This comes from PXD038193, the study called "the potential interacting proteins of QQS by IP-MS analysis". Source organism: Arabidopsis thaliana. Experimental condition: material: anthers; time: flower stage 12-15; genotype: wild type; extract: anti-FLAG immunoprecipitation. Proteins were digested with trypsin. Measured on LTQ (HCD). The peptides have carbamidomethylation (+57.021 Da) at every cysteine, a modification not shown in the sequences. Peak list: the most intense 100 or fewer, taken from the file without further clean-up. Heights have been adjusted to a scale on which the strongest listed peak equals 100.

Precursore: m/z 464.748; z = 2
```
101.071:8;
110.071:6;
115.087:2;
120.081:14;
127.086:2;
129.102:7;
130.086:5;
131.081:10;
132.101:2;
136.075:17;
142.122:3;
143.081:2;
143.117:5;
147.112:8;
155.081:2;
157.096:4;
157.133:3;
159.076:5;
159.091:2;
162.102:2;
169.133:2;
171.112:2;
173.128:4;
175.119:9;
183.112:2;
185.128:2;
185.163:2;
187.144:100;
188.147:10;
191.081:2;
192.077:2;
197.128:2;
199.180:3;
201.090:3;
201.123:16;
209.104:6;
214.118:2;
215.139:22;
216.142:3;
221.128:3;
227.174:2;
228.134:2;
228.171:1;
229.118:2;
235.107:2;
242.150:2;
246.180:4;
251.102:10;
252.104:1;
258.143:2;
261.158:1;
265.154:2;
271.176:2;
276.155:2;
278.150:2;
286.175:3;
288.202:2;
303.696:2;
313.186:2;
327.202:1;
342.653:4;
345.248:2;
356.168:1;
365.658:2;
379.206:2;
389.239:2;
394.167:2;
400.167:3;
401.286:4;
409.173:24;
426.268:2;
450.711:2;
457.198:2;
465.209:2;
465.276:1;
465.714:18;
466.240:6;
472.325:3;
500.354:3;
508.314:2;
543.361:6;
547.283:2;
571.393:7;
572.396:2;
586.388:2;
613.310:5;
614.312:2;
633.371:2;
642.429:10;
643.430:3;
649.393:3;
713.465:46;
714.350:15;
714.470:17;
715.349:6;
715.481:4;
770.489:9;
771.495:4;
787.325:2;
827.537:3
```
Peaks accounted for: no assignments
ID: no peptide assigned
Observed mass: 927.481 Da